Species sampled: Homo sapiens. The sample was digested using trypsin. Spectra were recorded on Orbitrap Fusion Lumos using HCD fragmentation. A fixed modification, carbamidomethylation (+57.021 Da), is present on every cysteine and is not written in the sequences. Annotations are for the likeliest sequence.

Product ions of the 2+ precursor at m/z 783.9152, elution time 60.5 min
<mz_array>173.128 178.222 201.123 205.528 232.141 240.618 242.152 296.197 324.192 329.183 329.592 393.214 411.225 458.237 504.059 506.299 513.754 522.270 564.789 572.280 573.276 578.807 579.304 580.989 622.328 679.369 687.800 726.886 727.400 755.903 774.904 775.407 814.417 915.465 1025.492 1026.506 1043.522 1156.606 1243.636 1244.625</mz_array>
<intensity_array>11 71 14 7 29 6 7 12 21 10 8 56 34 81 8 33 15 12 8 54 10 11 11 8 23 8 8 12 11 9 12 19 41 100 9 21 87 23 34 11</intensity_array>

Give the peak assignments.
232.141 -> y2; 458.237 -> y4; 572.280 -> y5; 814.417 -> y6; 915.465 -> y7; 1043.522 -> y8; 522.270 -> y8(2+); 1156.606 -> y9; 578.807 -> y9(2+); 1243.636 -> y10; 622.328 -> y10(2+); 324.192 -> b3; 411.225 -> b4; 1026.506 -> y8-17; 513.754 -> y8-17(2+); 393.214 -> b4-18; 506.299 -> b5-18; 296.197 -> a3; 774.904 -> prec-18(2+); 775.407 -> prec-17(2+); 173.128 -> internal-IS-28; 201.123 -> internal-IS; 242.152 -> internal-LQ; 329.183 -> internal-SLQ; 579.304 -> y9(2+) iso1

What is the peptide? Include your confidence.
[-17.0265]-QVISLQTK[+114.0429]NPEGR (confidence 99%)